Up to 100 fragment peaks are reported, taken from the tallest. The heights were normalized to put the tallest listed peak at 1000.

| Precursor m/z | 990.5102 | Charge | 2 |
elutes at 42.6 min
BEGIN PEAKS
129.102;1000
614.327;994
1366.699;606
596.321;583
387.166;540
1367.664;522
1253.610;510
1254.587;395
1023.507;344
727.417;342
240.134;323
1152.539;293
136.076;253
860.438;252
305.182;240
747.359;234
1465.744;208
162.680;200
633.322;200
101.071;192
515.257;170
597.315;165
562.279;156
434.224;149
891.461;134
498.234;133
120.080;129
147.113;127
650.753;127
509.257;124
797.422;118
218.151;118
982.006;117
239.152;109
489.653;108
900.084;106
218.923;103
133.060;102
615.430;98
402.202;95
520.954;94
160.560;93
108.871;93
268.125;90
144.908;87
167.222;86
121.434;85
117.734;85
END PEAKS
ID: [-17.0265]-QFQKVITEYLNAQESAK
Probability correct: 99%
Elemental formula: C89H138N22O29
Error: +2.9 ppm
Intensity explained: 71%
Cleavages seen: 14 of 16
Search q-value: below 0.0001
Protein's organism: Homo sapiens
Measured neutral mass: 1979.006 Da
Stretches of unproven order: Q1-Q3
Peak identities:
ion	m/z
y1-H2O	129.102
b5	614.327
y12	1366.699
b5-H2O	596.321
b3	387.166
y11	1253.610
y9	1023.507
b6	727.417
y10	1152.539
Y immonium	136.076
y8	860.438
y3	305.182
y7	747.359
y13	1465.744
y6	633.322
Q immonium	101.071
b4	515.257
b5-NH3	597.315
y5	562.279
y4	434.224
b4-NH3	498.234
F immonium	120.080
y1	147.113
y14++	797.422
y2	218.151
parent-NH3++	982.006

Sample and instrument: The sample originates from Homo sapiens. Peptides were generated by digestion with trypsin. MS instrument: Orbitrap Exploris 240 | fragmentation: HCD.